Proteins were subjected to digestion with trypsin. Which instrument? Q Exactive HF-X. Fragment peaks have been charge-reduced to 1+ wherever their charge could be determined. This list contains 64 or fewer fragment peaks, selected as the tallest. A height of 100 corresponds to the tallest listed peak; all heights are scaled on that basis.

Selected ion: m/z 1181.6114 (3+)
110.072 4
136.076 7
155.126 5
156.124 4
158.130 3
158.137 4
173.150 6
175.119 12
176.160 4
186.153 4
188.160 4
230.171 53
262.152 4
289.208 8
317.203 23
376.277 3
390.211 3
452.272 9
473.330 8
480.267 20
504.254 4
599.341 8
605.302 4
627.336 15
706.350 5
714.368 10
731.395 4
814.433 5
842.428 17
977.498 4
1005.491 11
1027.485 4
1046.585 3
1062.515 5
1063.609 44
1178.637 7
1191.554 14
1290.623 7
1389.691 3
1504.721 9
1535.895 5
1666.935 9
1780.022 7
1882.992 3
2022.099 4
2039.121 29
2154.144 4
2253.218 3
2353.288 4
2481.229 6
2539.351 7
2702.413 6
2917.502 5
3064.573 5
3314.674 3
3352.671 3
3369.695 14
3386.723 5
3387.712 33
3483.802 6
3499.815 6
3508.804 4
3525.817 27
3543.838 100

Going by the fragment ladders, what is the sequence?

The precursor ion (m/z 1181.6114, charge 3+) has a neutral mass of 3541.812 Da.

The y ladder begins at 19.018 (water plus a proton) and is read from the C-terminus:
y1 175.119: +156.101 = R
y2 262.152: +87.033 = S
y3 390.211: +128.059 = Q
y4 504.254: +114.043 = N
y5 605.302: +101.048 = T
y6 706.350: +101.048 = T
y7 1063.609: +357.259 = K(+229.16)
y8 1178.637: +115.028 = D
y9 1535.895: +357.258 = K(+229.16)
y10 1666.935: +131.040 = M
y11 1780.022: +113.087 = L/I
y13 2039.121: +259.099 = tentatively C(+57.02) + V, or M + Q, order unknown
y14 2154.144: +115.023 = D
y15 2253.218: +99.074 = V
Remainder from the last y ion to MH+: 1289.60 = an unread stretch

b series from the N-terminal end, starting value H+ (1.007):
b1 317.203: +316.196 = S with the terminal +229.16
b2 480.267: +163.064 = Y
b3 627.336: +147.069 = F
b4 714.368: +87.032 = S
b5 842.428: +128.060 = Q
b6 1005.491: +163.063 = Y
b7 1062.515: +57.024 = G
b8 1191.554: +129.039 = E
b9 1290.623: +99.069 = V
b10 1389.691: +99.068 = V
b11 1504.721: +115.030 = D

Together the steps give [+229.1629]-SYFSQYGEVVD[259.099]LMK[+229.1629]DK[+229.1629]TTNQSR, with each open stretch written as its mass. I and L are not distinguished.

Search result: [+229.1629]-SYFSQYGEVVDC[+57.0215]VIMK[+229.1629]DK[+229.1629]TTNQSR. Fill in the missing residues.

Gap 259.099 -> C[+57.0215]V (259.099)
Whole peptide: calculated 3541.815 Da, measured 3541.812.

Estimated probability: 99%
Labelled peaks:
- y1, 175.119
- y2, 262.152
- y3, 390.211
- y4, 504.254
- y5, 605.302
- y6, 706.350
- y7, 1063.609
- y8, 1178.637
- y9, 1535.895
- y10, 1666.935
- y11, 1780.022
- y13, 2039.121
- y14, 2154.144
- y15, 2253.218
- b1, 317.203
- b2, 480.267
- b3, 627.336
- b4, 714.368
- b5, 842.428
- b6, 1005.491
- b7, 1062.515
- b8, 1191.554
- b9, 1290.623
- b10, 1389.691
- b11, 1504.721
- y7-17, 1046.585
- y13-17, 2022.099
- a1, 289.208
- a2, 452.272
- a3, 599.341
- a5, 814.433
- a6, 977.498
- imm Y, 136.076
- tag ion, 230.171